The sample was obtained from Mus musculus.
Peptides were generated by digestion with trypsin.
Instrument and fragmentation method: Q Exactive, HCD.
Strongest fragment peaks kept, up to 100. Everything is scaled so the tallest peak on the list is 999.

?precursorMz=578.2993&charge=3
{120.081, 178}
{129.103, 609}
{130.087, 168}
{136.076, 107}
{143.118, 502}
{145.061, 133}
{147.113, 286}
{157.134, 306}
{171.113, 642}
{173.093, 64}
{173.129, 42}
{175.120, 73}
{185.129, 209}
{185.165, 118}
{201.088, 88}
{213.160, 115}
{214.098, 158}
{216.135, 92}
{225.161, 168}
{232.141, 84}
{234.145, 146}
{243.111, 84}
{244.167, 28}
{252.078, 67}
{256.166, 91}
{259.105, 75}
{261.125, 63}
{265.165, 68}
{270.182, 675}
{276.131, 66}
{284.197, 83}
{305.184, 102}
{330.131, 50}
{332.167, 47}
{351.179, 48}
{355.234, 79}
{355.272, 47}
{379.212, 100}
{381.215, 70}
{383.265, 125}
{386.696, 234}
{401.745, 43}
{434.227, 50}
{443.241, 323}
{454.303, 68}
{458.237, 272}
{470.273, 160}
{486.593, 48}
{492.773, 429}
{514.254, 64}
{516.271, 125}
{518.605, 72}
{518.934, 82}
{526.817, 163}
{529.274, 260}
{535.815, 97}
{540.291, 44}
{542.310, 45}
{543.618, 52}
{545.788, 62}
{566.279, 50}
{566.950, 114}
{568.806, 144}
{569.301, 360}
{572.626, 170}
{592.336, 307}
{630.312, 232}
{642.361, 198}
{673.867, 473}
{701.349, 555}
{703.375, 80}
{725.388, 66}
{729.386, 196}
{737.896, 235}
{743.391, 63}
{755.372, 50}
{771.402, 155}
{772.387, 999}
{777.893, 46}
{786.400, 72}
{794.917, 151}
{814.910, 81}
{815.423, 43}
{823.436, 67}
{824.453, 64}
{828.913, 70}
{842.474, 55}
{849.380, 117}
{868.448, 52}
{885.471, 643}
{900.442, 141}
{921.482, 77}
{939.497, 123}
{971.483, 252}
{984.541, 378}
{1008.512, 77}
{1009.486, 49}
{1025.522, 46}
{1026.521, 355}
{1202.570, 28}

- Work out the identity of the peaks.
  y1-H2O = 129.103 | y11(2+) = 673.867 | y10(2+) = 592.336 | y1 = 147.113 | y12(2+) = 737.896 | y12-NH3(2+) = 729.386 | precursor-NH3(3+) = 572.626 | y1-NH3 = 130.087 | y9(2+) = 526.817 | y8(2+) = 470.273 | y13(2+) = 794.917 | b2 = 145.061 | imm. Y = 136.076 | y3 = 305.184 | y14-NH3(2+) = 814.910 | b3 = 259.105 | y13-NH3(2+) = 786.400 | y14(2+) = 823.436 | y4 = 434.227 | y7(2+) = 401.745

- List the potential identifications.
  SGNQYMLHRVIEGTK
How sure: almost certain, 99%
Probably co-isolated: AVVLAANHFGR (2+), giving b2 = 171.113 | y1 = 175.120 | y2 = 232.141 | b3 = 270.182 | y3 = 379.212 | b4 = 383.265 | b5 = 454.303 | y4 = 516.271 | y5 = 630.312 | y6 = 701.349 | y7 = 772.387 | y8 = 885.471 | y9 = 984.541